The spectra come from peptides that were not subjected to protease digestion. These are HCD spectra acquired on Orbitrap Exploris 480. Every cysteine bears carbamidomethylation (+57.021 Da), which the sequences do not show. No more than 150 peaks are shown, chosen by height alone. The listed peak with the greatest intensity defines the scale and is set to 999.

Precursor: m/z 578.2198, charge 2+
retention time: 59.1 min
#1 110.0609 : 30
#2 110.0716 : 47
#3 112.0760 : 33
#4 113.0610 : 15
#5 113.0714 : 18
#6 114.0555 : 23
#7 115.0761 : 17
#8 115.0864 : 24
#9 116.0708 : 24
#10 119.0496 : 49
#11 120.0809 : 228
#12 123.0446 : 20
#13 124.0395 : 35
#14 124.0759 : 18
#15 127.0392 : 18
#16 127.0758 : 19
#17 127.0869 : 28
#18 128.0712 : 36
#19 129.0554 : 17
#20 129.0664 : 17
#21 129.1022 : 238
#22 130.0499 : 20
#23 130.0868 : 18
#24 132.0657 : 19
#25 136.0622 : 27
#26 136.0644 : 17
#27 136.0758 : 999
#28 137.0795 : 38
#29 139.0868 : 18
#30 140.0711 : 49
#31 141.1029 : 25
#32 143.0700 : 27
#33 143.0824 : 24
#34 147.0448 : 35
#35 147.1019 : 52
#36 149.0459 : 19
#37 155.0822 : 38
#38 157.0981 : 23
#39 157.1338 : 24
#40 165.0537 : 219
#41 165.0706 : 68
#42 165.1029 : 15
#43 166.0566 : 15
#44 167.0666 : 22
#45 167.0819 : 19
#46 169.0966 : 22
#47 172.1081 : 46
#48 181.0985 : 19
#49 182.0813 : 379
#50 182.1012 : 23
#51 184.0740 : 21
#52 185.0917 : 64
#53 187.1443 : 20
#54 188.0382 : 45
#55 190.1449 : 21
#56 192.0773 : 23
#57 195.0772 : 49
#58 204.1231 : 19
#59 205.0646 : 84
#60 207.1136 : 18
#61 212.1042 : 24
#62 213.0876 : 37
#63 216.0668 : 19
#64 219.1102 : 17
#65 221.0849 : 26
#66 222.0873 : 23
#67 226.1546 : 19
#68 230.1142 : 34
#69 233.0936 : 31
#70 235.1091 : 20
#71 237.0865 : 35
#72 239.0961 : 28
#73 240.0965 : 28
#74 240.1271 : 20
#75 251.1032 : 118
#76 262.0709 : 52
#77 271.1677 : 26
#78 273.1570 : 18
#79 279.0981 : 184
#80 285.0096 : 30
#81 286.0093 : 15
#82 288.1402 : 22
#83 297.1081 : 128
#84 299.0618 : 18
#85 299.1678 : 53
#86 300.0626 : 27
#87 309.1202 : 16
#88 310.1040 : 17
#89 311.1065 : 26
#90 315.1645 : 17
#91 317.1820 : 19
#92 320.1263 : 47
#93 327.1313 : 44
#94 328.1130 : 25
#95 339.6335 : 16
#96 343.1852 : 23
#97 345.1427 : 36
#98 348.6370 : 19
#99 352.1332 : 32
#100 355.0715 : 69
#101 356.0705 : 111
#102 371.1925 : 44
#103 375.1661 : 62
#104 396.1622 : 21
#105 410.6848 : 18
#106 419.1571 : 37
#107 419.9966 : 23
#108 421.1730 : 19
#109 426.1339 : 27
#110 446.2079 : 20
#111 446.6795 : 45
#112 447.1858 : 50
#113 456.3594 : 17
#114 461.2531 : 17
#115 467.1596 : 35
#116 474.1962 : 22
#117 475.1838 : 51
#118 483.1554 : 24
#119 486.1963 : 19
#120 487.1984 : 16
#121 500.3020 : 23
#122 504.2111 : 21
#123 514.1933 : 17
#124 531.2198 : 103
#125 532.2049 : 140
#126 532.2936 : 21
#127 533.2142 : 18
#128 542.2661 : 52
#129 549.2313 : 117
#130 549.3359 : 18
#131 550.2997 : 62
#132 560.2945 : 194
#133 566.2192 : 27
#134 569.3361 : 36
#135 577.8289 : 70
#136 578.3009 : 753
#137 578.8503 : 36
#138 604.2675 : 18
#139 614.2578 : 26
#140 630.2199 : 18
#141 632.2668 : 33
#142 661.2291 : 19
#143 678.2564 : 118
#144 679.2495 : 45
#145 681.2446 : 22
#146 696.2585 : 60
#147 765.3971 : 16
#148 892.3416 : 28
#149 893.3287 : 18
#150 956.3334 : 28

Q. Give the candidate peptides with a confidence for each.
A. QTDFGM(+15.99)YDY
Estimated probability: 0.99

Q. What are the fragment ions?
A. 136.0758 is Y immonium | 182.0813 is y1 | 120.0809 is F immonium | 279.0981 is y2-H2O | 532.2049 is b5-NH3 | 297.1081 is y2 | 678.2564 is b6-H2O | 549.2313 is b5 | 531.2198 is b5-H2O | 205.0646 is GM(+15.99) internal | 696.2585 is b6 | 475.1838 is b4-NH3 | 320.1263 is DFG internal | 327.1313 is b3-H2O | 137.0795 is Y immonium isotope | 213.0876 is b2-NH3 | 345.1427 is b3 | 467.1596 is DFGM(+15.99) internal | 230.1142 is b2 | 632.2668 is b6-CH4SO | 352.1332 is FGM(+15.99) internal | 426.1339 is M(+15.99)YD internal | 311.1065 is M(+15.99)Y internal | 328.1130 is b3-NH3 | 483.1554 is GM(+15.99)YD internal | 212.1042 is b2-H2O | 474.1962 is b4-H2O | 421.1730 is TDFG internal

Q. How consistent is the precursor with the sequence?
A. The calculated m/z comes out at 578.2186, for an error of +2.1 ppm.